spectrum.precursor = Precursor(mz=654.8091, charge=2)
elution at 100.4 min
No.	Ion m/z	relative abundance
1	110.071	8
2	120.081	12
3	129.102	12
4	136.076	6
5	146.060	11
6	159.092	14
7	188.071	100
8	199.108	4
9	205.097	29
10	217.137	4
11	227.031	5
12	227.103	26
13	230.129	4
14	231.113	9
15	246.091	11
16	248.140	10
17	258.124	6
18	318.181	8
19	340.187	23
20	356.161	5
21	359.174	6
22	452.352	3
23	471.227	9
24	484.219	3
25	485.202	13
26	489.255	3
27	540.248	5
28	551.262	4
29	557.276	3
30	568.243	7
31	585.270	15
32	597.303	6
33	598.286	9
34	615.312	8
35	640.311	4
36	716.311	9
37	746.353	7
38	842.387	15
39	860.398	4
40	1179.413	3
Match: QFPELMNMLW
Conf.: near certain, 99%
Modifications: none
Precursor error: -0.5 ppm
Intensity explained: 47%
Cleavages seen: 5 of 9
Protein: Clathrin interactor 1 (CLINT1, Q14677)
Species: Homo sapiens
Precursor neutral mass: 1307.604 Da
Order not fixed by the main ion series: Q1-L5
Ion assignments:
ion	m/z
Imm-F	120.081
Imm-W	159.092
y1	205.097
a2	248.140
b2-H2O	258.124
y2	318.181
int(PEL)	340.187
b3-NH3	356.161
int(LMN)	359.174
int(PELM)	471.227
b4-H2O	484.219
b4-NH3	485.202
int(PELMN)	585.270
b5-H2O	597.303
b5-NH3	598.286
b5	615.312
int(PELMNM)	716.311
b6	746.353
b7-H2O	842.387
b7	860.398

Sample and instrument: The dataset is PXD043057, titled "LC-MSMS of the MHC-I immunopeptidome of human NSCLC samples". Species of origin: Homo sapiens. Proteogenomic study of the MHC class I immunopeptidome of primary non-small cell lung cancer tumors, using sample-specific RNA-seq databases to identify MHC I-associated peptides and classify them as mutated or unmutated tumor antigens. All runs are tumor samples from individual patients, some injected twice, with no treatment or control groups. Sample conditions: material: lung tumor tissue; clinical group: non-small cell lung carcinoma; extract: MHC class I immunoprecipitation (W6/32), eluted peptides. Enzyme field: none; sample not digested. MS/MS acquired on orbitrap.